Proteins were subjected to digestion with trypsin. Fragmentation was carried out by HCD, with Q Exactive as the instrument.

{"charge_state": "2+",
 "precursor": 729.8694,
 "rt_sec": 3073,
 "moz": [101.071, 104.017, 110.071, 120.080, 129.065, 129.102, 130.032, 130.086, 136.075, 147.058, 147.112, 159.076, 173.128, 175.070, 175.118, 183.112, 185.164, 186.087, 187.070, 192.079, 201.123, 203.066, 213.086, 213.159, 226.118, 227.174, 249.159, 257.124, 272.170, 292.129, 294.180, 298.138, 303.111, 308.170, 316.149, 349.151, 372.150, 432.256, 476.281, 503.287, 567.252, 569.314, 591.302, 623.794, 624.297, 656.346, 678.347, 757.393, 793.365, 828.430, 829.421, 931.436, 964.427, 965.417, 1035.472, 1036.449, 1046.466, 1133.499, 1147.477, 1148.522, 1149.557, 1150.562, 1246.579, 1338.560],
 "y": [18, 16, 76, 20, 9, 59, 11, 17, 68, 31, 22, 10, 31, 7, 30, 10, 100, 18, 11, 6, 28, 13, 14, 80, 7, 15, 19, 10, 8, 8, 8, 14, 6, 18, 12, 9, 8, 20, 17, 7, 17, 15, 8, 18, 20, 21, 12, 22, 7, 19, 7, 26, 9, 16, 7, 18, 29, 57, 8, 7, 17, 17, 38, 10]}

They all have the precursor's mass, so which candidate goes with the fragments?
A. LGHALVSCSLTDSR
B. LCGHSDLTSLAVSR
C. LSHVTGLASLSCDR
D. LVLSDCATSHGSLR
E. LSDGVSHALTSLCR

Answer: D
For the b and y ions, the match counts are 4 for A, 2 for B, 2 for C, 13 for D and 4 for E.

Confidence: near certain, 99%
Fragment annotation:
185.164 a2
213.159 b2
110.071 imm H
1133.499 y11
1246.579 y12
173.128 int(LS-CO)
175.118 y1
1046.466 y10
201.123 int(LS)
931.436 y9
757.393 y7
656.346 y6
624.297 y12++ isotope
432.256 y4
828.430 y8
623.794 y12++
567.252 y11++
569.314 y5
298.138 int(LSD-H2O)
203.066 int(SD)
316.149 int(LSD)
183.112 int(LS-H2O)
175.070 int(SD-CO)